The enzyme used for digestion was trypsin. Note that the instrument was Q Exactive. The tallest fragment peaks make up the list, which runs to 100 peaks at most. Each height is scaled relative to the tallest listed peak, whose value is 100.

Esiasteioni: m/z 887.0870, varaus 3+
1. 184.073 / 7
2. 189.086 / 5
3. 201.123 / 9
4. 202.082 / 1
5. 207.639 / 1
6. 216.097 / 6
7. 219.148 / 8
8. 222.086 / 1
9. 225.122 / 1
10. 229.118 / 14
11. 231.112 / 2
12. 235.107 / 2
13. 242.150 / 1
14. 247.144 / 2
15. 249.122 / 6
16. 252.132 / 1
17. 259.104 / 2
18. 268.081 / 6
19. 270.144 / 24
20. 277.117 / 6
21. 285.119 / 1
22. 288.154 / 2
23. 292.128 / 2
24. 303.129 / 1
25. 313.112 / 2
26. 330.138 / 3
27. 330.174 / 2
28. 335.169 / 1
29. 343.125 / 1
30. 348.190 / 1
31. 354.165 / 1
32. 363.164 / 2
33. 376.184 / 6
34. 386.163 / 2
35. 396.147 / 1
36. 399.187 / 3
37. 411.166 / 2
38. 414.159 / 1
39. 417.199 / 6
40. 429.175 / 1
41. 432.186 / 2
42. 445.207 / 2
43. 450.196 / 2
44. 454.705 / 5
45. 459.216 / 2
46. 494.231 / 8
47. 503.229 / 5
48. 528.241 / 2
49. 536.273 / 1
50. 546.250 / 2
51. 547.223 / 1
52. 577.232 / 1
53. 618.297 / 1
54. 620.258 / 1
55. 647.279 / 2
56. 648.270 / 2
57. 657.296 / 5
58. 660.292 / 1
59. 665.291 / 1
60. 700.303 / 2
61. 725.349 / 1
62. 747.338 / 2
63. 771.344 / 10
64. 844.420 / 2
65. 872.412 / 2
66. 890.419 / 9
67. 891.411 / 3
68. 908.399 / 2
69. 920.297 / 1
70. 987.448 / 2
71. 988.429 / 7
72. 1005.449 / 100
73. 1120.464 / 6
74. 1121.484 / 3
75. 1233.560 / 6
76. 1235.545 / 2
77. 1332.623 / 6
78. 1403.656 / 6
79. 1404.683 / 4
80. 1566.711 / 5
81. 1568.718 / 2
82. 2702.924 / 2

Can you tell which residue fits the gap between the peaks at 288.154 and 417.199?
The residue mass of glutamate (E) is 129.043, which matches the gap of 129.045.

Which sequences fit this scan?
STVEFVTNSGAYAVLDPHNYGRFD
Estimated probability: 99%
Alternatives: none

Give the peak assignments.
int NS-H2O 184.073 | b2 189.086 | int TV 201.123 | int NS 202.082 | int TN 216.097 | int FV-CO 219.148 | int VE 229.118 | int AY 235.107 | int FV 247.144 | int EF-CO 249.122 | int NSG 259.104 | b3-H2O 270.144 | int EF 277.117 | int TNS-H2O 285.119 | b3 288.154 | int GAY 292.128 | int TNS 303.129 | int NSGA 330.138 | int FVT 348.190 | int GAYA 363.164 | int VEF 376.184 | b4-H2O 399.187 | b4 417.199 | y7++ 454.705 | y4 494.231 | y8++ 503.229 | b5-H2O 546.250 | y5 657.296 | int PHNYGR 725.349 | y6 771.344 | y16++ 891.411 | y7 908.399 | y8-H2O 987.448 | y8-NH3 988.429 | y8 1005.449 | y9 1120.464 | y10 1233.560 | y11 1332.623 | y12 1403.656 | y13 1566.711

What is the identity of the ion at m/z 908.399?
The m/z 908.399 peak is y7, meaning the last 7 residues (HNYGRFD), charge 1+.

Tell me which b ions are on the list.
b2, b3 and b4.